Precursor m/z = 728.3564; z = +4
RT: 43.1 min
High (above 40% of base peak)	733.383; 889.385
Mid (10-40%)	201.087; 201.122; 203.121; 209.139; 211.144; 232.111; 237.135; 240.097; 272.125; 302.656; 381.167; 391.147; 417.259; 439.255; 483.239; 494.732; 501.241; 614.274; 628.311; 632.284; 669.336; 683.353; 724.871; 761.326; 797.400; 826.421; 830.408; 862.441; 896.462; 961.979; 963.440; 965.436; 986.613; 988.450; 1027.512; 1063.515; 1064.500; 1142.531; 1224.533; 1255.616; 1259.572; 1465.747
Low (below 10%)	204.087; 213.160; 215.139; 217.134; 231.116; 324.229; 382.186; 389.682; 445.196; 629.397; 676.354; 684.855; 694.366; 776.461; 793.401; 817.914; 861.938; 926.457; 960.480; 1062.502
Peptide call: HVYTMEQVAEAWPLLDMVNHENRK, probability 99%
PTMs: none; Chemical formula: C128H196N36O38S2; Share of listed intensity explained: 71%; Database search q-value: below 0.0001; From protein: Cat eye syndrome critical region protein 5 (EmuJ_000771600, A0A068YD55); Protein's organism: Echinococcus multilocularis
Peaks accounted for:
y3	417.259
y5	683.353
y6	797.400
y7	896.462
y8	1027.512
y9	1142.531
y10	1255.616
y10^2	628.311
y11^2	684.855
y12	1465.747
y12^2	733.383
y13^2	826.421
y14^2	861.938
y15^2	926.457
y16^2	961.979
b2	237.135
b4	501.241
b5	632.284
b6	761.326
b6^2	381.167
b7	889.385
b7^2	445.196
b8	988.450
b8^2	494.732
b11	1259.572
y12-NH3^2	724.871
y13-NH3^2	817.914
b3-H2O	382.186
b4-H2O	483.239
b5-H2O	614.274
a2	209.139
internal AE	201.087
internal MV-CO	203.121
internal PL	211.144
internal MV	231.116
internal AEA	272.125
internal PLL	324.229
internal PLLD	439.255
y14^2 13C	862.441

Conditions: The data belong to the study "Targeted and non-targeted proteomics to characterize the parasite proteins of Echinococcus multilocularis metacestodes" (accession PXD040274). Sampled organism(s): Echinococcus multilocularis. The sample: material: metacestode vesicle tissue; method: nanoLC C18, Q Exactive, data-dependent label-free. The peptides result from digestion with trypsin. Spectra were acquired by HCD fragmentation.